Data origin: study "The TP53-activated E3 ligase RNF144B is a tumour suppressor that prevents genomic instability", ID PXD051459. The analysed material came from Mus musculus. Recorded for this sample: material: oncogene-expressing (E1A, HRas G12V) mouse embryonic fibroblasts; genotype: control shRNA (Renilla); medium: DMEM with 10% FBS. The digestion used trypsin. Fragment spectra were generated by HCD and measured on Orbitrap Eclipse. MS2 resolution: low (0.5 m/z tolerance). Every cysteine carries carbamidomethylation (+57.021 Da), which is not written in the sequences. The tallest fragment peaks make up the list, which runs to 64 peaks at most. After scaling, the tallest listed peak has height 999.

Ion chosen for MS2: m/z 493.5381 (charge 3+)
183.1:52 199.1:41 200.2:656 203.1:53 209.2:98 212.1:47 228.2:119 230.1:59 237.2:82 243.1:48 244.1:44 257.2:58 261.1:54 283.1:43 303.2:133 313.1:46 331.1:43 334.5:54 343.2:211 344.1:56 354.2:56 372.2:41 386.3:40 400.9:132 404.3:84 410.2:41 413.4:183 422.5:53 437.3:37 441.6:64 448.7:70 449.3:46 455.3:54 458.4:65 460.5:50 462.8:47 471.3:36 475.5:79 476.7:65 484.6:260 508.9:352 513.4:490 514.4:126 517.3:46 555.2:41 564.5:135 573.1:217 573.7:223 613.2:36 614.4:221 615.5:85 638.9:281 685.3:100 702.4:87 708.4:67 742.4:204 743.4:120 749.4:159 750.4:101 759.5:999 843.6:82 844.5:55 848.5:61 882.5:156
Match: DSMETDDCPRPR
Confidence: 0.99
Not ruled out: n/a
Theoretical neutral mass: 1477.5926 Da
Intensity explained: 20%
Cleavages seen: 6 of 11
Protein: Nucleoporin NUP188 (Nup188, Q6ZQH8)
Location: 1263-1274
Observed mass: 1477.592 Da
Order taken from the database: D1-S2, C8-R12
Explained peaks:
- b2, 203.1
- y5²⁺, 343.2
- y6²⁺, 400.9
- y3-H2O, 410.2
- y7²⁺, 458.4
- y8²⁺, 508.9
- y9-H2O²⁺ or b5, 564.5
- y9²⁺, 573.7
- y10²⁺, 638.9
- y5, 685.3